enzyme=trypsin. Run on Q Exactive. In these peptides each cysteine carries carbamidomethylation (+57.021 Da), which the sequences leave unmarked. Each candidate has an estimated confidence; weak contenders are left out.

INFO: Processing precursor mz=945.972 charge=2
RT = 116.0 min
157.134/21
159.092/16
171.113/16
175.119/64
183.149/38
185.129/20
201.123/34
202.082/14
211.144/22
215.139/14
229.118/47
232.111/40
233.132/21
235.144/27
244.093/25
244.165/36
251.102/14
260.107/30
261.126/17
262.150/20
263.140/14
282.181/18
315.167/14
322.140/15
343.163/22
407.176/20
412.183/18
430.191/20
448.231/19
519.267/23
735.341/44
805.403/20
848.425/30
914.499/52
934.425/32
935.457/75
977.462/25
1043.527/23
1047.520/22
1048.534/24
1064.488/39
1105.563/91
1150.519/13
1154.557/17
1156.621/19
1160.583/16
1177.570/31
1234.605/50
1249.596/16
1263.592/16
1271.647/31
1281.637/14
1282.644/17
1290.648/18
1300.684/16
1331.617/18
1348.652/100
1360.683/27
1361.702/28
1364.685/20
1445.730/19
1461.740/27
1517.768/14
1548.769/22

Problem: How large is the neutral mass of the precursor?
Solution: With 1.00728 as the proton mass, (m/z − 1.00728) × 2 = 1889.929 Da.

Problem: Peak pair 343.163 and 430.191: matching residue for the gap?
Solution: Observed 87.028, residue mass 87.032, matched to serine (S).

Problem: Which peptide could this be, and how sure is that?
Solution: VENSLNEGLSLSEAWSR
Confidence: 99%

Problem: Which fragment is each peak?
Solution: 175.119 y1 | 262.150 y2 | 448.231 y3 | 519.267 y4 | 735.341 y6 | 848.425 y7 | 935.457 y8 | 1048.534 y9 | 1105.563 y10 | 1234.605 y11 | 1348.652 y12 | 1461.740 y13 | 1548.769 y14 | 229.118 b2 | 343.163 b3 | 430.191 b4 | 1331.617 y12-NH3 | 412.183 b4-H2O | 201.123 a2 | 315.167 a3 | 171.113 internal GL | 202.082 internal NS | 244.093 internal EN | 159.092 imm(W)

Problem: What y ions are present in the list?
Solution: y1, y2, y3, y4, y6, y7, y8, y9, y10, y11, y12, y13 and y14.

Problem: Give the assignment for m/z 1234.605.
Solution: At m/z 1234.605 the ion is y11, which denotes the last 11 residues (EGLSLSEAWSR), charge 1+.